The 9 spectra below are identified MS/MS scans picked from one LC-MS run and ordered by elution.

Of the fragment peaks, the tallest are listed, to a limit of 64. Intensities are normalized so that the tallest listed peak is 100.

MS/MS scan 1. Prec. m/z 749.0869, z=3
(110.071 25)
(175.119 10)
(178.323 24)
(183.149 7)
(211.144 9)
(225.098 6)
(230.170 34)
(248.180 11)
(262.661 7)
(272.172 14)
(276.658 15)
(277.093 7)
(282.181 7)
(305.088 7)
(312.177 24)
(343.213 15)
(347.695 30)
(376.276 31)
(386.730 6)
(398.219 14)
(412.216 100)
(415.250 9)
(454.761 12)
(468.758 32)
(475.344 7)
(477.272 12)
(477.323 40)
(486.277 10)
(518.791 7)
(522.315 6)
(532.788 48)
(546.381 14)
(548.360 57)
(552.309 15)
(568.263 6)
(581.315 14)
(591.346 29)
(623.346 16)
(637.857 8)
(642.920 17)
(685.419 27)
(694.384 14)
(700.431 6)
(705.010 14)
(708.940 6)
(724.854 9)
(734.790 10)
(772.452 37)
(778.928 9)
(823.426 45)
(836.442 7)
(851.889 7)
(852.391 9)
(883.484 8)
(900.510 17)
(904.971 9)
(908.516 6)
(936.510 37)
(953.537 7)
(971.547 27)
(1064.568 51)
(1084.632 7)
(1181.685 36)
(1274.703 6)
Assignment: (tmt)-GQHAAEIQPLAQSHATK(tmt)
ID confidence: secure, 99%
Modified residues: a TMT 6/10/11-plex tag on the N-terminus and a TMT 6/10/11-plex tag on K17
Calculated monoisotopic mass: 2244.2381 Da
Error: +0.4 ppm
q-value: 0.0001
Species: Mus musculus
Explained peaks:
(110.071 25) "imm(H)"
(175.119 10) "?"
(178.323 24) "?"
(183.149 7) "internal PL-CO"
(211.144 9) "internal PL"
(225.098 6) "internal SH"
(230.170 34) "intact tag"
(248.180 11) "?"
(262.661 7) "?"
(272.172 14) "?"
(276.658 15) "b3^2+"
(277.093 7) "?"
(282.181 7) "internal PLA"
(305.088 7) "?"
(312.177 24) "b4^2+"
(343.213 15) "y4^2+"
(347.695 30) "b5^2+"
(376.276 31) "y1"
(386.730 6) "y5^2+"
(398.219 14) "?"
(412.216 100) "b6^2+"
(415.250 9) "b2"
(454.761 12) "?"
(468.758 32) "b7^2+"
(475.344 7) "?"
(477.272 12) "y7-H2O^2+"
(477.323 40) "y2"
(486.277 10) "y7^2+"
(518.791 7) "?"
(522.315 6) "?"
(532.788 48) "b8^2+"
(546.381 14) "?"
(548.360 57) "y3"
(552.309 15) "b3"
(568.263 6) "?"
(581.315 14) "b9^2+"
(591.346 29) "y9^2+"
(623.346 16) "b4"
(637.857 8) "b10^2+"
(642.920 17) "?"
(685.419 27) "y4"
(694.384 14) "b5"
(700.431 6) "?"
(705.010 14) "?"
(708.940 6) "?"
(724.854 9) "?"
(734.790 10) "?"
(772.452 37) "y5"
(778.928 9) "?"
(823.426 45) "b6"
(836.442 7) "?"
(851.889 7) "?"
(852.391 9) "?"
(883.484 8) "y6-NH3"
(900.510 17) "y6"
(904.971 9) "?"
(908.516 6) "a7"
(936.510 37) "b7"
(953.537 7) "y7-H2O"
(971.547 27) "y7"
(1064.568 51) "b8"
(1084.632 7) "y8"
(1181.685 36) "y9"
(1274.703 6) "b10"

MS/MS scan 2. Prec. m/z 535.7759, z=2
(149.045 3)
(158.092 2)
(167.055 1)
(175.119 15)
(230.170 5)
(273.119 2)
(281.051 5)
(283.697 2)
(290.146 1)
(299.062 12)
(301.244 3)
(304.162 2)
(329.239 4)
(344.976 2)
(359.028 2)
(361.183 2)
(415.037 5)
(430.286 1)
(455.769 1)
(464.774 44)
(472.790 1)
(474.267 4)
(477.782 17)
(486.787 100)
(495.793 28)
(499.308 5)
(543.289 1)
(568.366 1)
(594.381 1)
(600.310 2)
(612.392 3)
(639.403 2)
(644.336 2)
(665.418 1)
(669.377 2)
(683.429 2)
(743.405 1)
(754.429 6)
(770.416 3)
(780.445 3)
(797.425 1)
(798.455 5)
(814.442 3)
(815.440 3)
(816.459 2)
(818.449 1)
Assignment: (tmt)-VTS(ph)IADR
ID confidence: secure, 98%
Modified residues: a TMT 6/10/11-plex tag on the N-terminus and phosphorylation on S3
Calculated monoisotopic mass: 1069.5372 Da
Error: +0.1 ppm
Explained peaks:
(149.045 3) "?"
(158.092 2) "y1-NH3"
(167.055 1) "?"
(175.119 15) "y1"
(230.170 5) "intact tag"
(273.119 2) "y2-NH3"
(281.051 5) "?"
(283.697 2) "?"
(290.146 1) "y2"
(299.062 12) "?"
(301.244 3) "a1"
(304.162 2) "?"
(329.239 4) "b1"
(344.976 2) "?"
(359.028 2) "?"
(361.183 2) "y3"
(415.037 5) "?"
(430.286 1) "b2"
(455.769 1) "?"
(464.774 44) "?"
(472.790 1) "?"
(474.267 4) "y4"
(477.782 17) "?"
(486.787 100) "precursor-H3PO4^2+"
(495.793 28) "?"
(499.308 5) "b3-H3PO4"
(543.289 1) "y5-H3PO4"
(568.366 1) "?"
(594.381 1) "?"
(600.310 2) "?"
(612.392 3) "b4-H3PO4"
(639.403 2) "?"
(644.336 2) "y6-H3PO4"
(665.418 1) "?"
(669.377 2) "?"
(683.429 2) "b5-H3PO4"
(743.405 1) "?"
(754.429 6) "?"
(770.416 3) "?"
(780.445 3) "?"
(797.425 1) "?"
(798.455 5) "b6-H3PO4"
(814.442 3) "?"
(815.440 3) "?"
(816.459 2) "?"
(818.449 1) "?"

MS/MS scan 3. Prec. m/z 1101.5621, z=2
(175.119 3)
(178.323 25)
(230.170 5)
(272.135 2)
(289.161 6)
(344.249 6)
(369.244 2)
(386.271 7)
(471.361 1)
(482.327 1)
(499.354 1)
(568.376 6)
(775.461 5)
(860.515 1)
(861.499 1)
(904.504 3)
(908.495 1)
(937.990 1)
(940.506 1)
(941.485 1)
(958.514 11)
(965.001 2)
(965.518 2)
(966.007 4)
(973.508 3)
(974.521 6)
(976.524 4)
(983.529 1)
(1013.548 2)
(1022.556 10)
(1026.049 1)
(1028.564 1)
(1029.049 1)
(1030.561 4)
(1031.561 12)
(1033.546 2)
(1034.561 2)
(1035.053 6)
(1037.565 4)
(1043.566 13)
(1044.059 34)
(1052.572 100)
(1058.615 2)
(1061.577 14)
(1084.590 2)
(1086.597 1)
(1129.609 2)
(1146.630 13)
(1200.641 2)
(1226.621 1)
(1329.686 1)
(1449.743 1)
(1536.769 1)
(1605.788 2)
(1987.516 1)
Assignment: (tmt)-RLS(ph)STSDIEEK(tmt)ENR
ID confidence: secure, 98%
Modified residues: a TMT 6/10/11-plex tag on the N-terminus, phosphorylation on S3 and a TMT 6/10/11-plex tag on K11
Calculated monoisotopic mass: 2201.1095 Da
Error: +0.1 ppm
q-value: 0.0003
Species: Mus musculus
Explained peaks:
(175.119 3) "y1"
(178.323 25) "?"
(230.170 5) "intact tag"
(272.135 2) "y2-NH3"
(289.161 6) "y2"
(344.249 6) "?"
(369.244 2) "?"
(386.271 7) "b1"
(471.361 1) "a2"
(482.327 1) "b2-NH3"
(499.354 1) "b2"
(568.376 6) "b3-H3PO4"
(775.461 5) "y4"
(860.515 1) "?"
(861.499 1) "?"
(904.504 3) "y5"
(908.495 1) "b12-H3PO4^2+"
(937.990 1) "?"
(940.506 1) "?"
(941.485 1) "?"
(958.514 11) "b7-H3PO4"
(965.001 2) "?"
(965.518 2) "b13-H3PO4^2+"
(966.007 4) "?"
(973.508 3) "?"
(974.521 6) "?"
(976.524 4) "?"
(983.529 1) "?"
(1013.548 2) "?"
(1022.556 10) "?"
(1026.049 1) "?"
(1028.564 1) "?"
(1029.049 1) "?"
(1030.561 4) "?"
(1031.561 12) "?"
(1033.546 2) "y6"
(1034.561 2) "?"
(1035.053 6) "?"
(1037.565 4) "?"
(1043.566 13) "?"
(1044.059 34) "?"
(1052.572 100) "precursor-H3PO4^2+"
(1058.615 2) "?"
(1061.577 14) "?"
(1084.590 2) "?"
(1086.597 1) "?"
(1129.609 2) "y7-NH3"
(1146.630 13) "y7"
(1200.641 2) "b9-H3PO4"
(1226.621 1) "?"
(1329.686 1) "b10-H3PO4"
(1449.743 1) "y10"
(1536.769 1) "y11"
(1605.788 2) "y12-H3PO4"
(1987.516 1) "?"

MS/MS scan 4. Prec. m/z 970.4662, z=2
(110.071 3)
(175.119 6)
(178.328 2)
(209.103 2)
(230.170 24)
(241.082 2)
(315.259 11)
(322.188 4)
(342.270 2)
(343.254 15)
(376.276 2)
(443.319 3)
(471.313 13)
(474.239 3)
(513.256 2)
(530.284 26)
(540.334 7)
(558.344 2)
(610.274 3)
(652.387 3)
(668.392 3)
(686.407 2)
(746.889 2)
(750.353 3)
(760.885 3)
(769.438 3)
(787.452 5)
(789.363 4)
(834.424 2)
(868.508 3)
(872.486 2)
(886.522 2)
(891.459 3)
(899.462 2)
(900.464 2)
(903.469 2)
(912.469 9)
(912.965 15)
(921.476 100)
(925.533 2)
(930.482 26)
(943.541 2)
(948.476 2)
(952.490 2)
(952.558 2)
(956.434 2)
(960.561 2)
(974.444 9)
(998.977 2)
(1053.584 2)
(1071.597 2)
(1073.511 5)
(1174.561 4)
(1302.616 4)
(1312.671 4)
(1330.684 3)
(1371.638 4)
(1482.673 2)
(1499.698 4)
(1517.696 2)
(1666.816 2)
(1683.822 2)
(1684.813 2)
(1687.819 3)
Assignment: (tmt)-IQS(ph)QTVGQGSDAHFR
ID confidence: probable, 95%
Modified residues: a TMT 6/10/11-plex tag on the N-terminus and phosphorylation on S3
Calculated monoisotopic mass: 1938.9152 Da
Error: +1.4 ppm
Species: Mus musculus
Explained peaks:
(110.071 3) "imm(H)"
(175.119 6) "y1"
(178.328 2) "?"
(209.103 2) "internal AH"
(230.170 24) "intact tag"
(241.082 2) "?"
(315.259 11) "a1"
(322.188 4) "y2"
(342.270 2) "?"
(343.254 15) "b1"
(376.276 2) "?"
(443.319 3) "a2"
(471.313 13) "b2"
(474.239 3) "?"
(513.256 2) "y4-NH3"
(530.284 26) "y4"
(540.334 7) "b3-H3PO4"
(558.344 2) "?"
(610.274 3) "?"
(652.387 3) "?"
(668.392 3) "b4-H3PO4"
(686.407 2) "?"
(746.889 2) "?"
(750.353 3) "y14-H3PO4^2+"
(760.885 3) "b13-H3PO4^2+"
(769.438 3) "b5-H3PO4"
(787.452 5) "?"
(789.363 4) "y7"
(834.424 2) "b14-H3PO4^2+"
(868.508 3) "b6-H3PO4"
(872.486 2) "?"
(886.522 2) "?"
(891.459 3) "?"
(899.462 2) "?"
(900.464 2) "?"
(903.469 2) "?"
(912.469 9) "?"
(912.965 15) "?"
(921.476 100) "precursor-H3PO4^2+"
(925.533 2) "b7-H3PO4"
(930.482 26) "?"
(943.541 2) "?"
(948.476 2) "b6-H2O"
(952.490 2) "?"
(952.558 2) "?"
(956.434 2) "y9-H2O"
(960.561 2) "?"
(974.444 9) "y9"
(998.977 2) "?"
(1053.584 2) "b8-H3PO4"
(1071.597 2) "?"
(1073.511 5) "y10"
(1174.561 4) "y11"
(1302.616 4) "y12"
(1312.671 4) "b11-H3PO4"
(1330.684 3) "?"
(1371.638 4) "y13-H3PO4"
(1482.673 2) "?"
(1499.698 4) "y14-H3PO4"
(1517.696 2) "?"
(1666.816 2) "?"
(1683.822 2) "?"
(1684.813 2) "?"
(1687.819 3) "?"

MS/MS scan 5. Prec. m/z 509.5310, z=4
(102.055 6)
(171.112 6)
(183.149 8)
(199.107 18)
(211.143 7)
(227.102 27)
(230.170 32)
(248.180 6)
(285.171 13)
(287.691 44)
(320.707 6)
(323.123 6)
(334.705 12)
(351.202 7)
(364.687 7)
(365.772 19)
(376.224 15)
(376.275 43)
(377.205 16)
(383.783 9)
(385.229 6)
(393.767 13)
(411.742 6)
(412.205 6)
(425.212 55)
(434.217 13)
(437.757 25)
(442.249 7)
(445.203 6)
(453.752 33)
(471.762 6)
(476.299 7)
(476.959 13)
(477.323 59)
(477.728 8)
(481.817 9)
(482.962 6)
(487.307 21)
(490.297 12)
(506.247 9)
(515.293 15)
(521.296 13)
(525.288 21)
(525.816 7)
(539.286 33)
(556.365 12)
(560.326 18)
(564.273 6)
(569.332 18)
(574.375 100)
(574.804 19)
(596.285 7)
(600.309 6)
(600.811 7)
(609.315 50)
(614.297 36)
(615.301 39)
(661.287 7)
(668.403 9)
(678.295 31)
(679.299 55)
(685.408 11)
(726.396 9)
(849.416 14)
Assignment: (tmt)-RNS(ph)VTPLASPEPTK(tmt)
ID confidence: secure, 99%
Modified residues: a TMT 6/10/11-plex tag on the N-terminus, phosphorylation on S3 and a TMT 6/10/11-plex tag on K14
Calculated monoisotopic mass: 2034.0917 Da
Error: +1.6 ppm
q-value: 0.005
Species: Mus musculus
Explained peaks:
(102.055 6) "imm(E)"
(171.112 6) "internal TP-CO"
(183.149 8) "internal PL-CO"
(199.107 18) "internal TP"
(211.143 7) "internal PL"
(227.102 27) "internal PE"
(230.170 32) "intact tag"
(248.180 6) "?"
(285.171 13) "b3-H3PO4^2+"
(287.691 44) "y3^2+"
(320.707 6) "?"
(323.123 6) "?"
(334.705 12) "b4-H3PO4^2+"
(351.202 7) "?"
(364.687 7) "?"
(365.772 19) "?"
(376.224 15) "?"
(376.275 43) "y1"
(377.205 16) "?"
(383.783 9) "?"
(385.229 6) "b5-H3PO4^2+"
(393.767 13) "?"
(411.742 6) "?"
(412.205 6) "?"
(425.212 55) "b5-H2O^2+"
(434.217 13) "b5^2+"
(437.757 25) "?"
(442.249 7) "?"
(445.203 6) "?"
(453.752 33) "?"
(471.762 6) "?"
(476.299 7) "?"
(476.959 13) "?"
(477.323 59) "y2"
(477.728 8) "?"
(481.817 9) "?"
(482.962 6) "?"
(487.307 21) "?"
(490.297 12) "b7-H3PO4^2+"
(506.247 9) "?"
(515.293 15) "?"
(521.296 13) "?"
(525.288 21) "?"
(525.816 7) "b8-H3PO4^2+"
(539.286 33) "b7^2+"
(556.365 12) "y3-H2O"
(560.326 18) "?"
(564.273 6) "?"
(569.332 18) "b3-H3PO4"
(574.375 100) "y3"
(574.804 19) "b8^2+"
(596.285 7) "?"
(600.309 6) "?"
(600.811 7) "?"
(609.315 50) "b9-H2O^2+"
(614.297 36) "?"
(615.301 39) "?"
(661.287 7) "?"
(668.403 9) "b4-H3PO4"
(678.295 31) "?"
(679.299 55) "?"
(685.408 11) "y4-H2O"
(726.396 9) "?"
(849.416 14) "b5-H2O"

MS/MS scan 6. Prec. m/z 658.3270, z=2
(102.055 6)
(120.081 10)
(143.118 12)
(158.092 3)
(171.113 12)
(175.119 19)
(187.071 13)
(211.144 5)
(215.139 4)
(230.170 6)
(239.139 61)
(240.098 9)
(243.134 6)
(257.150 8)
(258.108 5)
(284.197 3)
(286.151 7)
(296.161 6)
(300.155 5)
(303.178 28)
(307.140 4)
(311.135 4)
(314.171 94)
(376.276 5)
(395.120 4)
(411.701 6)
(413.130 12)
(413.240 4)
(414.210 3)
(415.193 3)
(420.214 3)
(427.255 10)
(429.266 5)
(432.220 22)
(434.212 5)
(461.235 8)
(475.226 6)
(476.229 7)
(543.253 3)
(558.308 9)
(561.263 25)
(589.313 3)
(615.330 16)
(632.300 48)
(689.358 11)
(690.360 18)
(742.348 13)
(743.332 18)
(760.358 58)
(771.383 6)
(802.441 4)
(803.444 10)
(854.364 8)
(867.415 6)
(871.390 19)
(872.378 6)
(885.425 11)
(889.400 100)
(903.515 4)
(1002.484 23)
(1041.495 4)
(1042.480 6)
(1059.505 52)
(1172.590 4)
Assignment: (ac)-TLGLEQAEEQR
ID confidence: secure, 99%
Modified residues: acetylation on the N-terminus
Calculated monoisotopic mass: 1314.6416 Da
Error: -1.6 ppm
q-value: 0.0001
Species: Mus musculus
Explained peaks:
(102.055 6) "imm(E)"
(120.081 10) "?"
(143.118 12) "internal LG-CO"
(158.092 3) "y1-NH3"
(171.113 12) "internal LG"
(175.119 19) "y1"
(187.071 13) "?"
(211.144 5) "?"
(215.139 4) "internal LE-CO"
(230.170 6) "?"
(239.139 61) "b2-H2O"
(240.098 9) "internal EQ-H2O"
(243.134 6) "internal LE"
(257.150 8) "b2"
(258.108 5) "internal EQ"
(284.197 3) "internal LGL"
(286.151 7) "y2-NH3"
(296.161 6) "b3-H2O"
(300.155 5) "internal GLE"
(303.178 28) "y2"
(307.140 4) "?"
(311.135 4) "?"
(314.171 94) "b3"
(376.276 5) "?"
(395.120 4) "?"
(411.701 6) "?"
(413.130 12) "?"
(413.240 4) "internal LGLE"
(414.210 3) "y3-H2O"
(415.193 3) "y3-NH3"
(420.214 3) "?"
(427.255 10) "b4"
(429.266 5) "?"
(432.220 22) "y3"
(434.212 5) "?"
(461.235 8) "?"
(475.226 6) "?"
(476.229 7) "?"
(543.253 3) "y4-H2O"
(558.308 9) "?"
(561.263 25) "y4"
(589.313 3) "?"
(615.330 16) "?"
(632.300 48) "y5"
(689.358 11) "?"
(690.360 18) "?"
(742.348 13) "y6-H2O"
(743.332 18) "y6-NH3"
(760.358 58) "y6"
(771.383 6) "?"
(802.441 4) "?"
(803.444 10) "?"
(854.364 8) "?"
(867.415 6) "b8-NH3"
(871.390 19) "y7-H2O"
(872.378 6) "y7-NH3"
(885.425 11) "?"
(889.400 100) "y7"
(903.515 4) "?"
(1002.484 23) "y8"
(1041.495 4) "y9-H2O"
(1042.480 6) "y9-NH3"
(1059.505 52) "y9"
(1172.590 4) "y10"

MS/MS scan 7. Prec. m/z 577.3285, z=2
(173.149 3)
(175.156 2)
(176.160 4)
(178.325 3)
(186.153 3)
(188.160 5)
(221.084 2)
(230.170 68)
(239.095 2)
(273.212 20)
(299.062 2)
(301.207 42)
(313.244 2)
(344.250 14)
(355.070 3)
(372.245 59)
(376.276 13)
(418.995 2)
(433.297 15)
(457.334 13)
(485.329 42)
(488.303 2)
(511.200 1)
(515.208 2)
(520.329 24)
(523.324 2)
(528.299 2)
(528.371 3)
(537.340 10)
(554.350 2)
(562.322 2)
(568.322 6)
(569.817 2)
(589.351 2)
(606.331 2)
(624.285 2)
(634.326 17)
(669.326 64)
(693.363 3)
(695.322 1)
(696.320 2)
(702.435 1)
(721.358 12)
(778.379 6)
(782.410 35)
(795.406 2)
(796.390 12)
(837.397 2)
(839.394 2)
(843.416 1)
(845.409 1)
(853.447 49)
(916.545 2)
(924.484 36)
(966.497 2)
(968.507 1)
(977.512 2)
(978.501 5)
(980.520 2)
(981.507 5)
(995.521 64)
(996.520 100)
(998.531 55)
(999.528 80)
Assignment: (tmt)-AAIC(mmts)SGK(tmt)
ID confidence: secure, 99%
Modified residues: a TMT 6/10/11-plex tag on the N-terminus, methylthio (MMTS) blocking on C4 and a TMT 6/10/11-plex tag on K7
Calculated monoisotopic mass: 1152.6401 Da
Error: +2.0 ppm
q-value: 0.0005
Explained peaks:
(173.149 3) "?"
(175.156 2) "?"
(176.160 4) "?"
(178.325 3) "?"
(186.153 3) "?"
(188.160 5) "?"
(221.084 2) "?"
(230.170 68) "intact tag"
(239.095 2) "?"
(273.212 20) "a1"
(299.062 2) "?"
(301.207 42) "b1"
(313.244 2) "?"
(344.250 14) "a2"
(355.070 3) "?"
(372.245 59) "b2"
(376.276 13) "y1"
(418.995 2) "?"
(433.297 15) "y2"
(457.334 13) "a3"
(485.329 42) "b3"
(488.303 2) "?"
(511.200 1) "?"
(515.208 2) "?"
(520.329 24) "y3"
(523.324 2) "?"
(528.299 2) "?"
(528.371 3) "?"
(537.340 10) "?"
(554.350 2) "?"
(562.322 2) "?"
(568.322 6) "precursor-H2O^2+"
(569.817 2) "?"
(589.351 2) "?"
(606.331 2) "a4"
(624.285 2) "?"
(634.326 17) "b4"
(669.326 64) "y4"
(693.363 3) "a5"
(695.322 1) "?"
(696.320 2) "?"
(702.435 1) "?"
(721.358 12) "b5"
(778.379 6) "b6"
(782.410 35) "y5"
(795.406 2) "?"
(796.390 12) "?"
(837.397 2) "?"
(839.394 2) "?"
(843.416 1) "?"
(845.409 1) "?"
(853.447 49) "y6"
(916.545 2) "?"
(924.484 36) "?"
(966.497 2) "?"
(968.507 1) "?"
(977.512 2) "?"
(978.501 5) "?"
(980.520 2) "?"
(981.507 5) "?"
(995.521 64) "?"
(996.520 100) "?"
(998.531 55) "?"
(999.528 80) "?"

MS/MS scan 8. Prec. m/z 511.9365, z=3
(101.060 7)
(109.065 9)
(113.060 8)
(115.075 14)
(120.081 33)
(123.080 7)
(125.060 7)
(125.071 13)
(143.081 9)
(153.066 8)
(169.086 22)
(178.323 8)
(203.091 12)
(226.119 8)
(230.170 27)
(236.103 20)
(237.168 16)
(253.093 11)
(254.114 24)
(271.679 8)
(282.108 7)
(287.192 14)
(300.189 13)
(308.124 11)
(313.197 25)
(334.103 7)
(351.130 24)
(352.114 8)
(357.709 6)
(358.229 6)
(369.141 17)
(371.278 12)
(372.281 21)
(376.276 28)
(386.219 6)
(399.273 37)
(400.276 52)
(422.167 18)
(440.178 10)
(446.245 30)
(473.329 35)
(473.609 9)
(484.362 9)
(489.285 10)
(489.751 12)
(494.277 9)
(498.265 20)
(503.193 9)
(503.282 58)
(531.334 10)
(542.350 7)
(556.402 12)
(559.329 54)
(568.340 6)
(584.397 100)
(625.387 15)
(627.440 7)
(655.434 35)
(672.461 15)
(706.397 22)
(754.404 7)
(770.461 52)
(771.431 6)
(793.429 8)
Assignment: (tmt)-DTIFSTS(ph)PK(tmt)
ID confidence: secure, 98%
Modified residues: a TMT 6/10/11-plex tag on the N-terminus, phosphorylation on S7 and a TMT 6/10/11-plex tag on K9
Calculated monoisotopic mass: 1532.7893 Da
Error: -1.1 ppm
Species: Mus musculus
Explained peaks:
(101.060 7) "?"
(109.065 9) "?"
(113.060 8) "?"
(115.075 14) "?"
(120.081 33) "imm(F)"
(123.080 7) "?"
(125.060 7) "?"
(125.071 13) "?"
(143.081 9) "?"
(153.066 8) "?"
(169.086 22) "?"
(178.323 8) "?"
(203.091 12) "?"
(226.119 8) "?"
(230.170 27) "intact tag"
(236.103 20) "?"
(237.168 16) "y2^2+"
(253.093 11) "?"
(254.114 24) "?"
(271.679 8) "y3-H3PO4^2+"
(282.108 7) "?"
(287.192 14) "?"
(300.189 13) "?"
(308.124 11) "?"
(313.197 25) "?"
(334.103 7) "?"
(351.130 24) "?"
(352.114 8) "?"
(357.709 6) "?"
(358.229 6) "?"
(369.141 17) "?"
(371.278 12) "?"
(372.281 21) "?"
(376.276 28) "y1"
(386.219 6) "?"
(399.273 37) "?"
(400.276 52) "?"
(422.167 18) "?"
(440.178 10) "?"
(446.245 30) "b2"
(473.329 35) "y2"
(473.609 9) "?"
(484.362 9) "?"
(489.285 10) "?"
(489.751 12) "?"
(494.277 9) "?"
(498.265 20) "?"
(503.193 9) "?"
(503.282 58) "?"
(531.334 10) "a3"
(542.350 7) "y3-H3PO4"
(556.402 12) "?"
(559.329 54) "b3"
(568.340 6) "?"
(584.397 100) "?"
(625.387 15) "?"
(627.440 7) "?"
(655.434 35) "?"
(672.461 15) "?"
(706.397 22) "b4"
(754.404 7) "?"
(770.461 52) "?"
(771.431 6) "?"
(793.429 8) "b5"

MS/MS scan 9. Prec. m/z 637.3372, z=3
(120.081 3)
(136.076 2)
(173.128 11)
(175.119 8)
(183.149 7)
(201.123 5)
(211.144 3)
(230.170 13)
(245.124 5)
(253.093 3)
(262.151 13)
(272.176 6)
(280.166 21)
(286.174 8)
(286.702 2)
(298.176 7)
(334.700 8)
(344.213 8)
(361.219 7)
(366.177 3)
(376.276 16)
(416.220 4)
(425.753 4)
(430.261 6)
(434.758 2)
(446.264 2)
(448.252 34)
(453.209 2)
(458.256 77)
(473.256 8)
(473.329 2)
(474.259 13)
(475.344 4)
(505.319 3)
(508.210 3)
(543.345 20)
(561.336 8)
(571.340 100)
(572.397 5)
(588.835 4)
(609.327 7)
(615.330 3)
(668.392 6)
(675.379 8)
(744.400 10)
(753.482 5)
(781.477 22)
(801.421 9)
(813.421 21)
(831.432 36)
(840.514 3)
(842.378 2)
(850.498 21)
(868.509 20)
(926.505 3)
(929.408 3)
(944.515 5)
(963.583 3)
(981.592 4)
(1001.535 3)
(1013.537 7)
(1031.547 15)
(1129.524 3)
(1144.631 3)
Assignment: (tmt)-NNLPISISS(ph)NISVSR
ID confidence: secure, 99%
Modified residues: a TMT 6/10/11-plex tag on the N-terminus and phosphorylation on S9
Calculated monoisotopic mass: 1908.9873 Da
Error: +1.3 ppm
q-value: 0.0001
Species: Mus musculus
Explained peaks:
(120.081 3) "?"
(136.076 2) "?"
(173.128 11) "internal IS-CO"
(175.119 8) "y1"
(183.149 7) "internal LP-CO"
(201.123 5) "internal IS"
(211.144 3) "internal LP"
(230.170 13) "intact tag"
(245.124 5) "y2-NH3"
(253.093 3) "?"
(262.151 13) "y2"
(272.176 6) "?"
(280.166 21) "internal PIS-H2O"
(286.174 8) "?"
(286.702 2) "?"
(298.176 7) "internal PIS"
(334.700 8) "?"
(344.213 8) "b1"
(361.219 7) "y3"
(366.177 3) "?"
(376.276 16) "?"
(416.220 4) "y8-H3PO4^2+"
(425.753 4) "?"
(430.261 6) "a2"
(434.758 2) "?"
(446.264 2) "?"
(448.252 34) "y4"
(453.209 2) "?"
(458.256 77) "b2"
(473.256 8) "?"
(473.329 2) "?"
(474.259 13) "?"
(475.344 4) "?"
(505.319 3) "?"
(508.210 3) "?"
(543.345 20) "a3"
(561.336 8) "y5"
(571.340 100) "b3"
(572.397 5) "?"
(588.835 4) "?"
(609.327 7) "?"
(615.330 3) "?"
(668.392 6) "b4"
(675.379 8) "y6"
(744.400 10) "y7-H3PO4"
(753.482 5) "a5"
(781.477 22) "b5"
(801.421 9) "?"
(813.421 21) "?"
(831.432 36) "y8-H3PO4"
(840.514 3) "a6"
(842.378 2) "y7"
(850.498 21) "b6-H2O"
(868.509 20) "b6"
(926.505 3) "?"
(929.408 3) "y8"
(944.515 5) "y9-H3PO4"
(963.583 3) "b7-H2O"
(981.592 4) "b7"
(1001.535 3) "?"
(1013.537 7) "?"
(1031.547 15) "y10-H3PO4"
(1129.524 3) "y10"
(1144.631 3) "y11-H3PO4"

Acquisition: Origin (species): Mus musculus. Experimental condition: strain: C57BL/6J; material: quadriceps muscle; extract: TiO2 phosphopeptide enrichment (acetyl-lysine flow-through); sex: male; mixed groups: young, aged, aged + Corylin, pooled reference. Enzyme used for proteolysis: trypsin. The mass spectrometer used for acquisition was Orbitrap Fusion Lumos.